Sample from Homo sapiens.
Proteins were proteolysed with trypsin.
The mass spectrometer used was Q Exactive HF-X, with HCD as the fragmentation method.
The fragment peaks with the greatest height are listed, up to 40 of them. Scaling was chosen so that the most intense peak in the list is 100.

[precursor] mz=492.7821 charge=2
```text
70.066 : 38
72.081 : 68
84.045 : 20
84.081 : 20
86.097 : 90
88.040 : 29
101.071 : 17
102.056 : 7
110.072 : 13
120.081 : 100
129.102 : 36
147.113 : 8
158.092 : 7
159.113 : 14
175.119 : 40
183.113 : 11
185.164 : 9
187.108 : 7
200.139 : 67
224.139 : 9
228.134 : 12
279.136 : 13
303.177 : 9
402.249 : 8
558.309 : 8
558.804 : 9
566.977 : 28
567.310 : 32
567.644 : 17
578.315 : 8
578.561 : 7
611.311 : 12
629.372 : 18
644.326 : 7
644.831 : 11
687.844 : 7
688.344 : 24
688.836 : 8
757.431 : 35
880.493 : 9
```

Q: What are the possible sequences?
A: NIQNLVQR (confidence 0.99)

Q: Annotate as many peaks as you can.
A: Imm-L/I at 86.097 | Imm-V at 72.081 | a2 at 200.139 | y1 at 175.119 | y6 at 757.431 | Imm-Q-NH3 at 84.045 | y5 at 629.372 | Imm-Q at 101.071 | b2 at 228.134 | y2 at 303.177 | y3 at 402.249 | y1-NH3 at 158.092

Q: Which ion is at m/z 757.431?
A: The peak at m/z 757.431 is y6: the last 6 residues (QNLVQR), charge 1+.

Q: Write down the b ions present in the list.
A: b2.

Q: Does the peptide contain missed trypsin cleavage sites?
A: Missed sites: 0.

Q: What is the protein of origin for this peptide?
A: Cytosolic iron-sulfur assembly component 3 (CIAO3, Q9H6Q4), residues 372 to 379.